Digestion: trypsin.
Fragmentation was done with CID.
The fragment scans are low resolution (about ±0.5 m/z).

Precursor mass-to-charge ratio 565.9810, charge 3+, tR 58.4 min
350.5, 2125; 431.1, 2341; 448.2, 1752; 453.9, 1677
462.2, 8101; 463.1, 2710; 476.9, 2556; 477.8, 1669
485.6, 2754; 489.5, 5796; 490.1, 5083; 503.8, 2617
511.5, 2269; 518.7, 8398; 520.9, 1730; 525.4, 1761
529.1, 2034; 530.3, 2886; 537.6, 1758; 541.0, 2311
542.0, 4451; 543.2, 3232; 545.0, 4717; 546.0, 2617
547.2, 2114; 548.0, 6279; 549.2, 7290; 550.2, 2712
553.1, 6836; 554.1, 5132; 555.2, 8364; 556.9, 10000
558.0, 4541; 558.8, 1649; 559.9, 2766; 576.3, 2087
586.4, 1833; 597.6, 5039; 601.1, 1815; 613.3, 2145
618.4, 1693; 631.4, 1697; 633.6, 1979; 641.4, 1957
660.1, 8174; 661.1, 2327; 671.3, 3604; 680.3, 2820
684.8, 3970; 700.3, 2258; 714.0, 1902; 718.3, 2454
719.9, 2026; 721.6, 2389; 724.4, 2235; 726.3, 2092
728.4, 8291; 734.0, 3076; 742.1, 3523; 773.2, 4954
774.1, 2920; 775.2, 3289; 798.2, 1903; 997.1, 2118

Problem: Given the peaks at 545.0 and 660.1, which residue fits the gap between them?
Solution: Here the gap is 115.1, a match for aspartate (D) with its residue mass of 115.0.

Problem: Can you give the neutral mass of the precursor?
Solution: Evaluating 3 × (m/z − 1.00728) gives 1694.921 Da.

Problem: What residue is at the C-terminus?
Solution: That is lysine (K).

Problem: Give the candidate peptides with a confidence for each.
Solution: DLKPENLLLDGGGNLK
How sure: 99%

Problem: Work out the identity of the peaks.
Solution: y4 431.1; b8 2+ 462.2; y14 3+ 490.1; b9 2+ 518.7; y6 545.0; y11 2+ 556.9; precursor-H2O 3+ 559.9; b10 2+ 576.3; y7 660.1; y7 isotope 661.1; y8 773.2; y8 isotope 774.1; b15 2+ 775.2

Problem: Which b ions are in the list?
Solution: b8, b9, b10 and b15.

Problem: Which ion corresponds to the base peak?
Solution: The m/z 556.9 peak is y11 2+, meaning the last 11 residues (NLLLDGGGNLK), charge 2+.

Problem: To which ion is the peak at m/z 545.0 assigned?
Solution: Peak m/z 545.0 -> y6: the last 6 residues (GGGNLK), charge 1+.